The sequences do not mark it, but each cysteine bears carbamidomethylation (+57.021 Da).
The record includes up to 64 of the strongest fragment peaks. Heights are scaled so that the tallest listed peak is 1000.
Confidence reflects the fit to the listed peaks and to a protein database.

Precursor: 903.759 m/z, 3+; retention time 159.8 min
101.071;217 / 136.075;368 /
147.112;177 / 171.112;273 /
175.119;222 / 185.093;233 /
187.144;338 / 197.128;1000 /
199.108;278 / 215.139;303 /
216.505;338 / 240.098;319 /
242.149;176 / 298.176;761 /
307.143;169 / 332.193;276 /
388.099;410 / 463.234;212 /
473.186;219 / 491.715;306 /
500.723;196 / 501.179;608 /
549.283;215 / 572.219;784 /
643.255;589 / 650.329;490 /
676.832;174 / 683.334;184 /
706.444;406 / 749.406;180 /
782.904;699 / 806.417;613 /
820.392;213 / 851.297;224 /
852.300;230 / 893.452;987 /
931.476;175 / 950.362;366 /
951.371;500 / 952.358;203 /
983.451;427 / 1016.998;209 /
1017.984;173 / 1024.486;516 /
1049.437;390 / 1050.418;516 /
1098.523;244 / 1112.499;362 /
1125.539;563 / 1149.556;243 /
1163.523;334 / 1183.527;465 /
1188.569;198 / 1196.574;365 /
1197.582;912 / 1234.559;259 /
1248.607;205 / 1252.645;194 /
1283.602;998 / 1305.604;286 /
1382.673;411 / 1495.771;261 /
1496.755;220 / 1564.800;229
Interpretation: EQTTGLAAELQQQQAEYEDLMGQK
Chance of being right: 0.90
Molecular formula: C113H181N31O44S; Calculated monoisotopic mass: 2708.2599 Da; Matched intensity: 16%; Cleavages seen: 8 of 23; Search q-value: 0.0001; Source protein: GRIP1-associated protein 1 (GRIPAP1, Q4V328); Residues: 361-384; Measured neutral mass: 2708.255 Da
What each peak is: 101.071: imm(Q), 136.075: imm(Y), 147.112: y1, 240.098: b2-H2O, 332.193: y3, 463.234: y4, 683.334: b7-H2O, 820.392: y7, 983.451: y8, 1112.499: y9, 1125.539: y20++, 1183.527: y10

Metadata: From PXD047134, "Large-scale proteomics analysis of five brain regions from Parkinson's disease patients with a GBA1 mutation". Sample organism: Homo sapiens. Sample details: material: brain tissue; clinical group: idiopathic Parkinson's disease. The digesting enzyme was trypsin. Measured on Q Exactive HF (HCD).